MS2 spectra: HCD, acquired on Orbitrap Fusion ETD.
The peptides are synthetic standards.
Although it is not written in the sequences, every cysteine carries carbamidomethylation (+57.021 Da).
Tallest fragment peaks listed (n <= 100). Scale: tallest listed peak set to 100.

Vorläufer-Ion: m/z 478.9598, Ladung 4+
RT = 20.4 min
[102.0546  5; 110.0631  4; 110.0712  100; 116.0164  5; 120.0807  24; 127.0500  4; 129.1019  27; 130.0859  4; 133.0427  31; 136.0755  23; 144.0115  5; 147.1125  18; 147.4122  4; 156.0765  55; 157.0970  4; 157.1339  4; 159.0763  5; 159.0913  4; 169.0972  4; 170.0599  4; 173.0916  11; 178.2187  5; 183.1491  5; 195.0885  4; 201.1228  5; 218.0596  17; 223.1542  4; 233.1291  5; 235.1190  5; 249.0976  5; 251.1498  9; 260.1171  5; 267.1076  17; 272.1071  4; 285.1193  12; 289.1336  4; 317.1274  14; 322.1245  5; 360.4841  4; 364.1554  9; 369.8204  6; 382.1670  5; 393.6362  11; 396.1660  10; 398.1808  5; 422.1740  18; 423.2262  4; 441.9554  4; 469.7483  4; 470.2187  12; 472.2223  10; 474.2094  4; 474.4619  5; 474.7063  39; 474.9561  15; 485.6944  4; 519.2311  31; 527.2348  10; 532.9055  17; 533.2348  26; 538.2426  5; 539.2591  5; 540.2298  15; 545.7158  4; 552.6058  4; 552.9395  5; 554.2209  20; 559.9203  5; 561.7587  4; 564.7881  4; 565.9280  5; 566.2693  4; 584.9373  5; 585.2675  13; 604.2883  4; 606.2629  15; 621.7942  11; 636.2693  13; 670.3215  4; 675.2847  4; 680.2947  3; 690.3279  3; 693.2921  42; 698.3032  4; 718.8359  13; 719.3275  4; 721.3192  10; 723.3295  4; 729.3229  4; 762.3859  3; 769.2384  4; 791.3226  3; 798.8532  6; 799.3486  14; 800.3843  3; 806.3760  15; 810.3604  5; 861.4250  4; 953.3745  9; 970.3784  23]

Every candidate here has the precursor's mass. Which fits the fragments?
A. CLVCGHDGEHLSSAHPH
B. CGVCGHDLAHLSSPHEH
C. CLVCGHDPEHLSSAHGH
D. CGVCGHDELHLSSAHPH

B
Tally of matched b and y ions: 6 for A, 23 for B, 5 for C and 12 for D.

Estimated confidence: very strong
Matched peaks:
- 102.0546: imm E
- 110.0712: imm H
- 129.1019: internal-GV-CO
- 133.0427: a1
- 156.0765: y1
- 157.0970: internal-GV
- 195.0885: internal-GH
- 201.1228: internal-LS
- 218.0596: b2
- 223.1542: internal-HL-CO
- 235.1190: internal-PH
- 251.1498: internal-HL
- 260.1171: y4^2
- 267.1076: y2-H2O
- 285.1193: y2
- 289.1336: a3
- 317.1274: b3
- 364.1554: internal-PHE
- 369.8204: b10^3
- 393.6362: b7^2
- 422.1740: y3
- 472.2223: y8^2
- 474.4619: p-H2O^4
- 474.7063: p-NH3^4
- 474.9561: p-NH3^4 isotope
- 485.6944: b9^2
- 519.2311: y4
- 532.9055: y14^3
- 533.2348: y14^3 isotope
- 554.2209: b10^2
- 565.9280: y15^3
- 566.2693: y15^3 isotope
- 584.9373: y16^3
- 606.2629: y5
- 621.7942: y11^2
- 675.2847: y6-H2O
- 690.3279: y12^2
- 693.2921: y6
- 718.8359: y13^2
- 719.3275: y13^2 isotope
- 798.8532: y14^2
- 806.3760: y7
- 970.3784: b9